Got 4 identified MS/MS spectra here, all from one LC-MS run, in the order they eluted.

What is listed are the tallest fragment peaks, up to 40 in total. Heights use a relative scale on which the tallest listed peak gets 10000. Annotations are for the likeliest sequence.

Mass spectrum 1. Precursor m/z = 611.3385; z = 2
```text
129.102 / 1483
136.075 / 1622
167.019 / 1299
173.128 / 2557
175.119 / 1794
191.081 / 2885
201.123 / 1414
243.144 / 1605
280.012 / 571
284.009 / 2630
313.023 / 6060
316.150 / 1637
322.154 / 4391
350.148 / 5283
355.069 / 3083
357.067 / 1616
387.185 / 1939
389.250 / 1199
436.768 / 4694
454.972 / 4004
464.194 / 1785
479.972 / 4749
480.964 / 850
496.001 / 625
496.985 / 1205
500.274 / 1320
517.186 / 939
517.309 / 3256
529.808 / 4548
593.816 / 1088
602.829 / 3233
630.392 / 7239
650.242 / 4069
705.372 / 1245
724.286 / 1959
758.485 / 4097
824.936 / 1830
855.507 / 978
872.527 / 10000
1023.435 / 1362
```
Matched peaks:
- y1 +R, 175.119
- y3 +TL, 389.250
- y4 +Q, 517.309
- y5 +L, 630.392
- y6 +K, 758.485
- y7 +N, 872.527
- y7^2, 436.768
- y8^2 +W, 529.808
- b2 +YW, 350.148
- b3 +N, 464.194
- b5 +KL, 705.372
- y4-NH3, 500.274
- y7-NH3, 855.507
- a2, 322.154
- precursor-NH3^2, 602.829
- internal NK, 243.144
- Imm-Y, 136.075
Proposed peptide: YWNKLQTLR, firm, 99%
Molecular formula: C57H88N16O14
Precursor error: -3.4 ppm
Share of listed intensity explained: 54%

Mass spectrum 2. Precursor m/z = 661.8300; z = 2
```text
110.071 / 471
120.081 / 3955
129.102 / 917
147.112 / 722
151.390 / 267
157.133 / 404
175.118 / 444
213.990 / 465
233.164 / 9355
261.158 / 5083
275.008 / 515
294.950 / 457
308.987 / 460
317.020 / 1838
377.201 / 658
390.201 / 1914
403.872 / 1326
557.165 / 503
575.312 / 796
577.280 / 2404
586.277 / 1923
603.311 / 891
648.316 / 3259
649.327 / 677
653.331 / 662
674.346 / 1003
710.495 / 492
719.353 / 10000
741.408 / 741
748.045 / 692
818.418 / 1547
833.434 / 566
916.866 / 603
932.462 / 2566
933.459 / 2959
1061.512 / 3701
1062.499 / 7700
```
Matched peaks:
- y1 +K, 147.112
- y3 +TE, 377.201
- y5 +AE, 577.280
- y6 +A, 648.316
- y7 +A, 719.353
- y8 +V, 818.418
- y9 +N, 932.462
- y10 +E, 1061.512
- b2 +FL, 261.158
- b3 +E, 390.201
- b5 +NV, 603.311
- b6 +A, 674.346
- y1-H2O, 129.102
- a2, 233.164
- a5, 575.312
- Imm-F, 120.081
- y9 isotope, 933.459
Proposed peptide: FLENVAAAETEK picked at isotope +1, good, 90%
Molecular formula: C58H92N14O21
Share of listed intensity explained: 71%

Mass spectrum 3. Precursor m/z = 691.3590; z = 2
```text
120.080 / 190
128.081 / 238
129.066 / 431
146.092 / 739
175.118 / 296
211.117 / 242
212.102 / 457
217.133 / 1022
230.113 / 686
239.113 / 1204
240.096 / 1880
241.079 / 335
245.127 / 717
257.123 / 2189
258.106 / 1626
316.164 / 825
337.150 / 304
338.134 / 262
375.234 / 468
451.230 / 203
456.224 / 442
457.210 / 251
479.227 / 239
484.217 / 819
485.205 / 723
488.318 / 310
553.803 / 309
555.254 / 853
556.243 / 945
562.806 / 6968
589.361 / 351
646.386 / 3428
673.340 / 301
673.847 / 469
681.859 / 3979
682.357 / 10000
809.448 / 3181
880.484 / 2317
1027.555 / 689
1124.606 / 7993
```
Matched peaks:
- y1 +R, 175.118
- y3 +TV, 375.234
- y4 +L, 488.318
- y5 +T, 589.361
- y6 +G, 646.386
- y7 +Y, 809.448
- y8 +A, 880.484
- y9 +F, 1027.555
- y10 +P, 1124.606
- y10^2, 562.806
- b2 +QQ(+0.98), 258.106
- y10-H2O^2, 553.803
- b2-H2O, 240.096
- b2-NH3, 241.079
- b3-H2O, 337.150
- b3-NH3, 338.134
- b4-H2O, 484.217
- b4-NH3, 485.205
- b5-H2O, 555.254
- b5-NH3, 556.243
- a2, 230.113
- precursor-H2O^2, 682.357
- internal PF-CO, 217.133
- internal PF, 245.127
- internal PFA, 316.164
- internal PFAY, 479.227
- Imm-F, 120.080
Proposed peptide: QQ(+0.98)PFAYGTLTVR, firm, 98%
Molecular formula: C63H96N16O19
Precursor error: -0.2 ppm
Share of listed intensity explained: 81%

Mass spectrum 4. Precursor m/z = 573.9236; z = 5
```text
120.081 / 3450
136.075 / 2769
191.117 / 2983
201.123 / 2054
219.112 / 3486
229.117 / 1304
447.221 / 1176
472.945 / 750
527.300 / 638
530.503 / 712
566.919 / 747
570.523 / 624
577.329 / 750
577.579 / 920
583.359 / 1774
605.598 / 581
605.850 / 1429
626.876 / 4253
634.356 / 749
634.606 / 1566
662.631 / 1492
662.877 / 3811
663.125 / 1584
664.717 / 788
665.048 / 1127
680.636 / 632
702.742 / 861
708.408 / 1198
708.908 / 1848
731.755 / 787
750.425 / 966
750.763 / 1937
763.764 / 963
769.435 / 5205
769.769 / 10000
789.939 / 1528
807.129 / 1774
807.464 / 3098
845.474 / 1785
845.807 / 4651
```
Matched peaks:
- y10^2, 583.359
- y11^2 +S, 626.876
- y12^2 +Y, 708.408
- y13^2 +Y, 789.939
- y17^3, 664.717
- y20^3 +GSL, 750.425
- y21^3 +G, 769.435
- y22^3 +I, 807.129
- y23^3 +D, 845.474
- b2 +FA, 219.112
- b4 +ID, 447.221
- a2, 191.117
- precursor-NH3^5, 570.523
- internal SL, 201.123
- internal ID, 229.117
- Imm-F, 120.081
- Imm-Y, 136.075
- y17^3 isotope, 665.048
- y12^2 isotope, 708.908
- y20^3 isotope, 750.763
- y21^3 isotope, 769.769
- y22^3 isotope, 807.464
- y23^3 isotope, 845.807
Proposed peptide: FAIDIGGSLTKLAYYSTVQHKVAKVR, good, 90%
Molecular formula: C132H213N35O36
Precursor error: -3.4 ppm
Share of listed intensity explained: 76%

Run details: The biological material was derived from Homo sapiens. The protease used was trypsin. Ion dissociation was performed by HCD.